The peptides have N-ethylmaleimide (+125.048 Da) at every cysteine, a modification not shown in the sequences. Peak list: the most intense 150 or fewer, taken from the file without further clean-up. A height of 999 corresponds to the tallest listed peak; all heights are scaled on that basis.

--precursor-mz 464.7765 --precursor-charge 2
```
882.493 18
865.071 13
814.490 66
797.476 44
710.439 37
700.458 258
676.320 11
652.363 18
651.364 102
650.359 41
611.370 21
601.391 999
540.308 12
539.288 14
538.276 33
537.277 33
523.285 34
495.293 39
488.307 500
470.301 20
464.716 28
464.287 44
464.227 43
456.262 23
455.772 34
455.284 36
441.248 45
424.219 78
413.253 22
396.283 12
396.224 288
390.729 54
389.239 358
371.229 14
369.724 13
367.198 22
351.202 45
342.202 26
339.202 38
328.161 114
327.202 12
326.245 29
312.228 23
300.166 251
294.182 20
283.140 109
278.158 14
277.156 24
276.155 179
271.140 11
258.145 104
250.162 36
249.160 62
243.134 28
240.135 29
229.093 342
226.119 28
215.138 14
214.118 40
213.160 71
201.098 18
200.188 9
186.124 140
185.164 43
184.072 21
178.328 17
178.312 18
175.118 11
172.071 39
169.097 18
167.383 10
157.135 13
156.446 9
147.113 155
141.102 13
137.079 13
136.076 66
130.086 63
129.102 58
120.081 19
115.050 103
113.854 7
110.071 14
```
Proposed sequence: GGNVLVLEK
P(correct): 99%
Elemental formula: C41H73N11O13 | Mass error: -0.5 ppm | Share of listed intensity explained: 73% | Backbone bonds with an ion: 7 of 8 | Measured neutral mass: 927.538 Da
Identified fragments: 601.391 = y5, 488.307 = y4, 389.239 = y3, 229.093 = b3, 700.458 = y6, 300.166 = a4, 276.155 = y2, 147.113 = y1, 186.124 = int. NV-CO, 328.161 = b4, 258.145 = y2-H2O, 115.050 = b2, 424.219 = b5-NH3, 213.160 = int. VL, 130.086 = y1-NH3, 129.102 = y1-H2O, 441.248 = b5, 797.476 = y7-NH3, 185.164 = int. VL-CO, 214.118 = int. NV, 172.071 = int. GN, 455.284 = int. LVLE, 455.772 = p-H2O²⁺, 523.285 = b6-NH3, 326.245 = int. LVL, 243.134 = int. LE, 342.202 = int. VLE, 277.156 = y2 M+1, 312.228 = int. VLV, 456.262 = p-NH3²⁺, 413.253 = a5, 470.301 = y4-H2O, 201.098 = a3, 371.229 = y3-H2O, 215.138 = int. LE-CO, 540.308 = b6, 327.202 = int. NVL, 271.140 = int. GNV

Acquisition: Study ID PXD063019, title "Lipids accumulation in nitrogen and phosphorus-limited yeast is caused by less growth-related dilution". Species in the dataset: Yarrowia lipolytica and Rhodotorula toruloides. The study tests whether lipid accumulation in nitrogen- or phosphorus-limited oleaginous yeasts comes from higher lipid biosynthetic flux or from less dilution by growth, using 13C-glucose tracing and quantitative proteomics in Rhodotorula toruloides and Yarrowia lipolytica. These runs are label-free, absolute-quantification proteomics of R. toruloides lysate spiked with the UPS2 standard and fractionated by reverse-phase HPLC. Sample conditions: strain: IFO0880; material: cells; method: label-free data-dependent acquisition, Orbitrap Fusion Lumos. Digest: trypsin. Fragmented by HCD.